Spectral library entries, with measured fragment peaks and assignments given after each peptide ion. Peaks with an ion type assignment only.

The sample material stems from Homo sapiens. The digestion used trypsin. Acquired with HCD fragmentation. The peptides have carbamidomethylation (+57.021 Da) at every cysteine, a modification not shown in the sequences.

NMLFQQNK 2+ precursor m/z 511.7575
101.071   21 imm(Q)
104.053   23 imm(M)
120.081   40 imm(F)
129.102   75 y1-H2O
130.086   30 y1-NH3
147.113   59 y1
218.096   100 a2
229.064   18 b2-NH3
246.090   61 b2
261.156   37 y2
276.134   25 internal FQ
359.174   38 b3
371.204   21 y3-H2O
372.189   32 y3-NH3
389.215   37 y3
499.262   17 y4-H2O
500.245   33 y4-NH3
517.273   26 y4
664.340   100 y5
777.424   84 y6
Conf.: almost certain, 99%